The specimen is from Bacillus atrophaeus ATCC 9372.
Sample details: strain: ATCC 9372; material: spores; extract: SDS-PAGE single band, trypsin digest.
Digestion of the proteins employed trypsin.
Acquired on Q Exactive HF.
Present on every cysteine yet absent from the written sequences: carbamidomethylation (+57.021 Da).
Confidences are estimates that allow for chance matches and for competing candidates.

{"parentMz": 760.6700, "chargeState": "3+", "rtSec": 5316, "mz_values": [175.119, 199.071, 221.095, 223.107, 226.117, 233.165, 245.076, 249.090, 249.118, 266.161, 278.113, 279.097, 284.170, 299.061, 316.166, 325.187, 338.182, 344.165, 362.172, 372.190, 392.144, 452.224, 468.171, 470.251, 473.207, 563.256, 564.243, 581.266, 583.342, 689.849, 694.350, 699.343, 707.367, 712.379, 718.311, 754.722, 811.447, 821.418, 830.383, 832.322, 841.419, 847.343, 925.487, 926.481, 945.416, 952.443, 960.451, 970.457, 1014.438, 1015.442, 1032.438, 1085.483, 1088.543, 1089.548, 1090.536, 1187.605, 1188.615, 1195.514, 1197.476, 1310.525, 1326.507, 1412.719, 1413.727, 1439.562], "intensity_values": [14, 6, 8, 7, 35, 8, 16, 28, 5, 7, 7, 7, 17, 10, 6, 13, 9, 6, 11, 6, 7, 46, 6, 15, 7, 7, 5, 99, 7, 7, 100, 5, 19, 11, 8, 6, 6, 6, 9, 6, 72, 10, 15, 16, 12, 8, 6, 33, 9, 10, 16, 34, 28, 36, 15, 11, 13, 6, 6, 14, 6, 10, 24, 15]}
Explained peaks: [(175.119, "y1"), (338.182, "y2"), (452.224, "y3"), (581.266, "y4"), (694.350, "y5"), (841.419, "y6"), (970.457, "y7"), (1085.483, "y8"), (830.383, "b7"), (945.416, "b8"), (473.207, "b8(2+)"), (1032.438, "b9"), (1195.514, "b10"), (1310.525, "b11"), (1439.562, "b12"), (563.256, "y4-H2O"), (564.243, "y4-NH3"), (952.443, "y7-H2O"), (1014.438, "b9-H2O"), (1015.442, "b9-NH3"), (245.076, "int. ED"), (278.113, "int. NY"), (279.097, "int. YD"), (372.190, "int. KEN"), (392.144, "int. DEF")]
Sequence: IKENTEDDSYDEFLENYR
Est. probability: 99%
Mods: none
Molecular formula: C98H142N24O39
Error: +0.7 ppm
Bond coverage: 11 of 17
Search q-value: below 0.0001
Species: Bacillus atrophaeus
Measured neutral mass: 2278.988 Da
Likely also present: M[Oxidation]TIETGSEPQVYNVEIWHK/3 at m/z 759.70, with b2 249.090, y2 284.170, b3 362.172, y3 470.251, y5 712.379, y6 811.447, y7 925.487, y8 1088.543, y11 1412.719